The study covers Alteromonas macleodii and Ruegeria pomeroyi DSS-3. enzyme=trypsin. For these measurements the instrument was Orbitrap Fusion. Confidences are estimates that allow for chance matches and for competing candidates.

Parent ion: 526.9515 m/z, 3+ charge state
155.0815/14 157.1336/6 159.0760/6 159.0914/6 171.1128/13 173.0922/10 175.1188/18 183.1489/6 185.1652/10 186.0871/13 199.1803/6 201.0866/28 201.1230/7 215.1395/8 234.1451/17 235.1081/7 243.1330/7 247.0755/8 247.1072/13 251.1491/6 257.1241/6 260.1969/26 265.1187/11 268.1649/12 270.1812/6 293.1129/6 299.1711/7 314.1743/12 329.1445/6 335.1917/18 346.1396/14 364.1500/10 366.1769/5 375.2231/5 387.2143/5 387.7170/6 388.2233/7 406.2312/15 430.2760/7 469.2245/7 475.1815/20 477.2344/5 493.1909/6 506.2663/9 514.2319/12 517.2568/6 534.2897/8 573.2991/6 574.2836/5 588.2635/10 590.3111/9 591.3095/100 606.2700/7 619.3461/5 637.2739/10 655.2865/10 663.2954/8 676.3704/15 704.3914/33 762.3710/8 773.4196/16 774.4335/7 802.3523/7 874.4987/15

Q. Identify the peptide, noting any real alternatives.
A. EYAELVGLIGQATSK (almost certain, 99%)

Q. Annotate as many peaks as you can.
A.
int. AT-H2O 155.0815
int. GL 171.1128
int. AT 173.0922
int. GQ 186.0871
int. AE 201.0866
int. EL-CO 215.1395
y2 234.1451
int. YA 235.1081
int. EL 243.1330
int. GQA 257.1241
a2 265.1187
int. LVG 270.1812
b2 293.1129
int. IGQ 299.1711
y3 335.1917
b3-H2O 346.1396
b3 364.1500
y4-H2O 388.2233
y4 406.2312
b4-H2O 475.1815
int. YAEL 477.2344
b4 493.1909
y5-NH3 517.2568
y5 534.2897
y6-H2O 573.2991
y6-NH3 574.2836
b5-H2O 588.2635
y6 591.3095
b5 606.2700
y7 704.3914
b7 762.3710
y9 874.4987
Looks chimeric with: MDLHSAFPGIMDLK (3+, m/z 525.60): b2 247.0755, y2 260.1969, y3 375.2231, y4 506.2663, y5 619.3461, b6 655.2865, y6 676.3704, y7 773.4196, b7 802.3523